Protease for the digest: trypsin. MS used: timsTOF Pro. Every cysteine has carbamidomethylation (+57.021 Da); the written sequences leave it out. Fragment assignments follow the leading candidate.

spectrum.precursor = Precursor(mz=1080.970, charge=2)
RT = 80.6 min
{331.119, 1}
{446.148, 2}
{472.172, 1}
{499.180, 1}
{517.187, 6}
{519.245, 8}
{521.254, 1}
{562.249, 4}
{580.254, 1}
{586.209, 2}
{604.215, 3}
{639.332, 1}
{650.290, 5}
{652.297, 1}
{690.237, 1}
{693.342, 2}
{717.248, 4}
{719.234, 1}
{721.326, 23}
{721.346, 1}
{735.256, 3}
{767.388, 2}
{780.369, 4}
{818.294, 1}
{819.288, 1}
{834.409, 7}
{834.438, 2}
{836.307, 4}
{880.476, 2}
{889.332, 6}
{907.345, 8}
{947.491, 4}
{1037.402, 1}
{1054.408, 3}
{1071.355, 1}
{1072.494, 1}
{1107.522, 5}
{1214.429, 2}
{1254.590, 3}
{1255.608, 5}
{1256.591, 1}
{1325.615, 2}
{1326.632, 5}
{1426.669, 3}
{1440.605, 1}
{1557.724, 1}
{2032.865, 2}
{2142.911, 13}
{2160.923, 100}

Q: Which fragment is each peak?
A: y4 = 519.245 | y5 = 650.290 | y6 = 721.326 | y7 = 834.409 | y8 = 947.491 | y9 = 1107.522 | y10 = 1254.590 | y11 = 1325.615 | y12 = 1426.669 | y13 = 1557.724 | y18 = 2032.865 | b4 = 331.119 | b5 = 446.148 | b6 = 517.187 | b7 = 604.215 | b8 = 735.256 | b9 = 836.307 | b10 = 907.345 | b11 = 1054.408 | b12 = 1214.429 | b14 = 1440.605 | b6-H2O = 499.180 | b7-H2O = 586.209 | b8-H2O = 717.248 | b9-H2O = 818.294 | b10-H2O = 889.332 | p = 2160.923

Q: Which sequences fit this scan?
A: GADSDASMTAFCLIAMQESR, very high, 99%

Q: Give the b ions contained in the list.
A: b4, b5, b6, b7, b8, b9, b10, b11, b12 and b14.

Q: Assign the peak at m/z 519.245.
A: The peak at m/z 519.245 is the ion y4, which here means the last 4 residues (QESR), charge 1+.